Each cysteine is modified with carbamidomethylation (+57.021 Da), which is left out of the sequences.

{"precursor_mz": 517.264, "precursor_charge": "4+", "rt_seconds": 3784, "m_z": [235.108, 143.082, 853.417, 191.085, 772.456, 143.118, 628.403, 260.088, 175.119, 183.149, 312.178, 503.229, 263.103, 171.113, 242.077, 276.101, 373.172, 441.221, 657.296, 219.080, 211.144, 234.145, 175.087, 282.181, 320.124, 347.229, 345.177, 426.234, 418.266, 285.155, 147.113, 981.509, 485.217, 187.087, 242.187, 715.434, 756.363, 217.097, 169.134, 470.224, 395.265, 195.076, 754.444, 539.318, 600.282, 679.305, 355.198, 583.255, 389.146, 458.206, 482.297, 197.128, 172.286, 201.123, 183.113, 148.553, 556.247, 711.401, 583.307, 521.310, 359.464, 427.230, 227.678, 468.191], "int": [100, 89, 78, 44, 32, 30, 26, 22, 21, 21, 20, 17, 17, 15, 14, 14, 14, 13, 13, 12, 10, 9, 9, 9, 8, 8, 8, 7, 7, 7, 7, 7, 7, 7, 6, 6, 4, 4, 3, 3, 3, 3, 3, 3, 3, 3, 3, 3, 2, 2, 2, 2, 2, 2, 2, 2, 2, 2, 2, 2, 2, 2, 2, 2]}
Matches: {"SMGLNPLGSDLKPVTDEHR": "99%"}
Intensity explained: 40%
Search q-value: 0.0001
Neutral mass: 2065.027 Da
Stretches of unproven order: S1-M2, L4-N5, L7-L11
Ion assignments: {"y7+": 853.417, "a2+": 191.085, "internal GSD": 260.088, "y1+": 175.119, "y2+": 312.178, "b5+": 503.229, "internal GSD-H2O": 242.077, "b3+": 276.101, "internal LGSD": 373.172, "y3+": 441.221, "y5+": 657.296, "b2+": 219.080, "internal GLN": 285.155, "y8+": 981.509, "b5-H2O+": 485.217, "y6+": 756.363, "internal PLGSD": 470.224, "b6+": 600.282, "internal PVTDEH": 679.305, "internal PLGS": 355.198, "b6-NH3+": 583.255, "y4+": 556.247, "internal PLGSDL": 583.307}

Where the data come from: Proteolytic enzyme: trypsin. The spectra were recorded on Q Exactive.